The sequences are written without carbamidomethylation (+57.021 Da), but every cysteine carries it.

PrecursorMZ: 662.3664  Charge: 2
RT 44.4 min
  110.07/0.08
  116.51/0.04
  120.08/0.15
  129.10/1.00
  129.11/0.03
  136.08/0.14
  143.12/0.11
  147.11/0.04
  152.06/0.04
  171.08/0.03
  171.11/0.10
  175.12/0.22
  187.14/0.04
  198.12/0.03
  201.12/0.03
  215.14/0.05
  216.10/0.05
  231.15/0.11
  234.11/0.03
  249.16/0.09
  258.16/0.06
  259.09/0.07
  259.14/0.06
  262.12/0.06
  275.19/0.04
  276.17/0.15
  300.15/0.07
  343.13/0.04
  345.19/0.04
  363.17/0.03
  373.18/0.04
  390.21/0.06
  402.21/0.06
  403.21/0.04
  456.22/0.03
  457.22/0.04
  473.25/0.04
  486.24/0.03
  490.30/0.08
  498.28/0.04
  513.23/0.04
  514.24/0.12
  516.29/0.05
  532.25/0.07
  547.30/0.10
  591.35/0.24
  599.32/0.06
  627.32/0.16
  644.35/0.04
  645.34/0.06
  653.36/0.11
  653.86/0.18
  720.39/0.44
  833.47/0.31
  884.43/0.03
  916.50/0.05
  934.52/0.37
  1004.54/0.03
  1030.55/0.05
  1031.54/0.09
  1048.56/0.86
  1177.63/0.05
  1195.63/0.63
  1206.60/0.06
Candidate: KFNTLETTLTR
Posterior probability: 99%
Chemical formula: C58H98N16O19; Monoisotopic mass: 1322.7194 Da; Precursor mass error: -0.9 ppm; Explained intensity: 58%; Backbone bonds with an ion: 9 of 10; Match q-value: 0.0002; Termini: one end was not made by the enzyme
Annotation:
  110.07/0.08 n/a
  116.51/0.04 n/a
  120.08/0.15 imm F
  129.10/1.00 n/a
  129.11/0.03 n/a
  136.08/0.14 n/a
  143.12/0.11 n/a
  147.11/0.04 n/a
  152.06/0.04 n/a
  171.08/0.03 n/a
  171.11/0.10 n/a
  175.12/0.22 y1
  187.14/0.04 int(TL-CO)
  198.12/0.03 n/a
  201.12/0.03 n/a
  215.14/0.05 int(TL)
  216.10/0.05 int(NT)
  231.15/0.11 n/a
  234.11/0.03 n/a
  249.16/0.09 n/a
  258.16/0.06 b2-H2O
  259.09/0.07 n/a
  259.14/0.06 b2-NH3
  262.12/0.06 int(FN)
  275.19/0.04 n/a
  276.17/0.15 b2
  300.15/0.07 n/a
  343.13/0.04 n/a
  345.19/0.04 n/a
  363.17/0.03 int(FNT)
  373.18/0.04 b3-NH3
  390.21/0.06 b3
  402.21/0.06 n/a
  403.21/0.04 n/a
  456.22/0.03 n/a
  457.22/0.04 n/a
  473.25/0.04 b4-H2O
  486.24/0.03 n/a
  490.30/0.08 y4
  498.28/0.04 n/a
  513.23/0.04 n/a
  514.24/0.12 n/a
  516.29/0.05 n/a
  532.25/0.07 n/a
  547.30/0.10 n/a
  591.35/0.24 y5
  599.32/0.06 n/a
  627.32/0.16 n/a
  644.35/0.04 n/a
  645.34/0.06 n/a
  653.36/0.11 precursor-H2O^2
  653.86/0.18 precursor-NH3^2
  720.39/0.44 y6
  833.47/0.31 y7
  884.43/0.03 n/a
  916.50/0.05 y8-H2O
  934.52/0.37 y8
  1004.54/0.03 n/a
  1030.55/0.05 b9-H2O
  1031.54/0.09 b9-NH3
  1048.56/0.86 b9
  1177.63/0.05 y10-H2O
  1195.63/0.63 y10
  1206.60/0.06 n/a

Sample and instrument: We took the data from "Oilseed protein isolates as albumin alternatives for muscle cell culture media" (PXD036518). Alkaline extraction (pH 12.5), acid precipitation (pH 4.5), resolubilization at pH 7.2, 3 kDa ultrafiltration; DTT/IAA, S-trap trypsin digestion; nanoLC C18 100-min gradient, Orbitrap Exploris 480 DDA. The digestion used trypsin. MS/MS on Orbitrap Exploris 480, fragmentation by HCD.